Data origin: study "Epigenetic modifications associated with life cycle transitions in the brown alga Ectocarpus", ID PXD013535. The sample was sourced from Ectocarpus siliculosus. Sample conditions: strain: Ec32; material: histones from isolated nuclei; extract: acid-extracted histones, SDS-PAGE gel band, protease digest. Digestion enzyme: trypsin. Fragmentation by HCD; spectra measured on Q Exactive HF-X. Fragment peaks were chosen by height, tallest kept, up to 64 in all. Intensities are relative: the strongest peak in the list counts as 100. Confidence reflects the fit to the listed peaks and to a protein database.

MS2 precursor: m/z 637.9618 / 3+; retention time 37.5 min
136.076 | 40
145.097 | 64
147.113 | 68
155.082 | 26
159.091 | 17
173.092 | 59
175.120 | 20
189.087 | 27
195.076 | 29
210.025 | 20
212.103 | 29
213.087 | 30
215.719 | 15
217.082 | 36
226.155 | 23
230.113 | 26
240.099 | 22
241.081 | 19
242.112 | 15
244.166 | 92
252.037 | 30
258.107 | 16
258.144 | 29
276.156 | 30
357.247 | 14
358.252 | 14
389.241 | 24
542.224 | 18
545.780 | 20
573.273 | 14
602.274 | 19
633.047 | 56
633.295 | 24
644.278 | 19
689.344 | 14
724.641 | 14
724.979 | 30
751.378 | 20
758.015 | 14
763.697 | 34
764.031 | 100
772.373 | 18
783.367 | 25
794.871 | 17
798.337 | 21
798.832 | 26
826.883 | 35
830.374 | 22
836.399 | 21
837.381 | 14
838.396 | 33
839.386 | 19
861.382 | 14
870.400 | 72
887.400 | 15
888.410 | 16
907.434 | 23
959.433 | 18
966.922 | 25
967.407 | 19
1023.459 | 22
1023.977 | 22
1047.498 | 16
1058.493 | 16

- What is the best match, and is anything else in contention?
  ATSSGSKEQEAM(ox)NWLEK
How sure: confident

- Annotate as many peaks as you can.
  y15(2+)	870.40
y1	147.11
a2	145.10
b2	173.09
y14(2+)	826.88
y15-CH4SO(2+)	838.40
y2	276.16
y2-H2O	258.14
b2-H2O	155.08
y13(2+)	783.37
y3	389.24
y7	907.43
y6	836.40
b7-NH3	602.27
imm. W	159.09
b3-H2O	242.11

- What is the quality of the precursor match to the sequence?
  Calculated m/z: 637.9633; error: -2.3 ppm.

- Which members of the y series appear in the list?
  y1, y2, y3, y6, y7, y13, y14 and y15.